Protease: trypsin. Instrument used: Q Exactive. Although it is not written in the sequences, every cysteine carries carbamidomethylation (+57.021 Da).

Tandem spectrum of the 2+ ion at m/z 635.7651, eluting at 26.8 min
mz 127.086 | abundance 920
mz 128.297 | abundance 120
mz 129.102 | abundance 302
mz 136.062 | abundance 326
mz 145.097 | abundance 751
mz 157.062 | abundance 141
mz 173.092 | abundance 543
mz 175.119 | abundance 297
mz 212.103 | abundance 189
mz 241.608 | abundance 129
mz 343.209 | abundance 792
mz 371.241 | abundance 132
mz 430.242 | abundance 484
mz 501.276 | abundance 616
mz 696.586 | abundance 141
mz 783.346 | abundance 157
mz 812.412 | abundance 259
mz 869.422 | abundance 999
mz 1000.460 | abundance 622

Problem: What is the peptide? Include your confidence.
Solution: TAMGS[+79.9663]NQASPAR
Conf.: 0.99
Other contenders: nothing close

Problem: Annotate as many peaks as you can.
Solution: a2 (145.097); b2 (173.092); y1 (175.119); y3 (343.209); y4 (430.242); y5 (501.276); y9-H3PO4 (869.422); y10-H3PO4 (1000.460)